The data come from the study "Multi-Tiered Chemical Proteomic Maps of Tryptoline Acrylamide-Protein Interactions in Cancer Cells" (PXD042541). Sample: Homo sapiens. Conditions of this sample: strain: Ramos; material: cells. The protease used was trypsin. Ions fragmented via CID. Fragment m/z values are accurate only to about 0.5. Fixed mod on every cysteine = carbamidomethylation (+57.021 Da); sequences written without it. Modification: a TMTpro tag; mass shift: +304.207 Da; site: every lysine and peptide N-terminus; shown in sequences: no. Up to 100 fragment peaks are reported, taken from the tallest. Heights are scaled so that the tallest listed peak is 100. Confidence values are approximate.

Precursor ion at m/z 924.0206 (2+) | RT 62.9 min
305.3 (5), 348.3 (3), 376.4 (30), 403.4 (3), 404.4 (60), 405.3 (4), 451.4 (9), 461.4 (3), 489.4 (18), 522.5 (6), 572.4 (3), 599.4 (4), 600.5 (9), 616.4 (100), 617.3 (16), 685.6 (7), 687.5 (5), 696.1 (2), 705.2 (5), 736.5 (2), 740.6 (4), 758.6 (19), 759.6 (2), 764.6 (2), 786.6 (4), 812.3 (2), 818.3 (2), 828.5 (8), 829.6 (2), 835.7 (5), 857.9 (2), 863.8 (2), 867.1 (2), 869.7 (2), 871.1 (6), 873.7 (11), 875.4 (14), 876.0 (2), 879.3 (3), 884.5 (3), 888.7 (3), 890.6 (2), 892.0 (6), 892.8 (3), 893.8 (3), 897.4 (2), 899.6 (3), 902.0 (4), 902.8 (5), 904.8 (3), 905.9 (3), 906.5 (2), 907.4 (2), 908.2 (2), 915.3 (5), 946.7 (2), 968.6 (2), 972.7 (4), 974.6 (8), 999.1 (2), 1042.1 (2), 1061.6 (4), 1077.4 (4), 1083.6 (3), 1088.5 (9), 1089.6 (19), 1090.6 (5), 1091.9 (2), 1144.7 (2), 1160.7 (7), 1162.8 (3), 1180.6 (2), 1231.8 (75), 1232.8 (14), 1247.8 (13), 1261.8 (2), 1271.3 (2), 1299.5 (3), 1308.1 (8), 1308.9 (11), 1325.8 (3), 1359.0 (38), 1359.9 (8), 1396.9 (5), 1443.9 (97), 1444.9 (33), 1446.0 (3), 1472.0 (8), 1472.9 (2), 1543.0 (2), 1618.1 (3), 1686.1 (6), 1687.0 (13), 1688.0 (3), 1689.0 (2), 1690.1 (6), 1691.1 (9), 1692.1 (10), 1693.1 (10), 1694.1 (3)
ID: ALPCEVSTYAK
Match confidence: 0.99
Other contenders: -
Mods: only the fixed ones | Molecular formula: C70[13C]14H137N15[15N]4O24S | Share of listed intensity explained: 20% | Bonds covered: 9 of 10 | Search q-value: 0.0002 | Protein match: Diacylglycerol kinase alpha (DGKA, P23743) | Protein positions: 250-260 | Species: Homo sapiens | Observed mass: 1846.027 Da | Order not fixed by the main ion series: C4-E5
Assigned peaks:
a1 348.3
b1 376.4
y1 451.4
a2 461.4
b2 489.4
y2 522.5
y3 685.6
y10 2+ 736.5
y4 786.6
y5 873.7
y6 972.7
b6 974.6
b7 1061.6
y7-H2O 1083.6
b8-H2O 1144.7
b8 1162.8
y8 1261.8
b9 1325.8
y9 1359.0
y9 isotope 1359.9
b10 1396.9
y10 1472.0
y10 isotope 1472.9